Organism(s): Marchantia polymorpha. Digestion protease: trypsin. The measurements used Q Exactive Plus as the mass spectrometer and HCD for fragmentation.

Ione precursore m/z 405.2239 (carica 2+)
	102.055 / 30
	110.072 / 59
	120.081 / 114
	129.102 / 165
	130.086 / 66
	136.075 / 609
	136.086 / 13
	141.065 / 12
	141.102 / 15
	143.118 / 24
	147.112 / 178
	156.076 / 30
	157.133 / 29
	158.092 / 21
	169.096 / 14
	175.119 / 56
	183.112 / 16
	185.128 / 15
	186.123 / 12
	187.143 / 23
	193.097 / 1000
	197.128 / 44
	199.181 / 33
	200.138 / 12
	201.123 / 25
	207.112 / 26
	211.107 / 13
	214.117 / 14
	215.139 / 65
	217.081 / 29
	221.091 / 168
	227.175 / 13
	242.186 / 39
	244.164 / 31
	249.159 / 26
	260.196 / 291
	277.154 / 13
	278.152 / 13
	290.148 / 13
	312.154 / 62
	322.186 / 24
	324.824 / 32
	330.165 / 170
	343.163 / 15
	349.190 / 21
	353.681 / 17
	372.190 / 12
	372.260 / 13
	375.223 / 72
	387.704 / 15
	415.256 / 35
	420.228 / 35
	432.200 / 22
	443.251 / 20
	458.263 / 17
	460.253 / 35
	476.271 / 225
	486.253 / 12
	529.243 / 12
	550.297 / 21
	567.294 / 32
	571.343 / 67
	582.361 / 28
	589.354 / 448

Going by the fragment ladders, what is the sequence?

The precursor at m/z 405.2239, charge 2+, has a neutral mass of 808.433 Da.

y ladder, starting at 19.018 for water plus a proton, read from the C-terminus:
y1 147.112: +128.094 = K
y2 260.196: +113.084 = L/I
y3 375.223: +115.027 = D
y4 476.271: +101.048 = T
y5 589.354: +113.083 = L/I
From the last y ion up to MH+: 220.09 = a gap that fits G + Y (order open)

The steps fix [220.09]LTDLK, where a mass stands for residues that they leave open. L stands for leucine or isoleucine, which have the same mass.

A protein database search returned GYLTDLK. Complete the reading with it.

- GY: calculated 220.085, observed 220.09
Peptide mass: 808.433 Da (calculated).

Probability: 95%
Marked peaks: y1 = 147.112 | y2 = 260.196 | y3 = 375.223 | y4 = 476.271 | y5 = 589.354 | b2 = 221.091 | y1-H2O = 129.102 | y1-NH3 = 130.086 | y2-H2O = 242.186 | y4-H2O = 458.263 | y5-H2O = 571.343 | a2 = 193.097 | internal-LT-CO = 187.143 | internal-LT-H2O = 197.128 | internal-LT = 215.139 | internal-TD = 217.081 | internal-YL-CO = 249.159 | internal-YL = 277.154 | internal-LTD-H2O = 312.154 | internal-LTD = 330.165 | internal-LTDL = 443.251 | imm Y = 136.075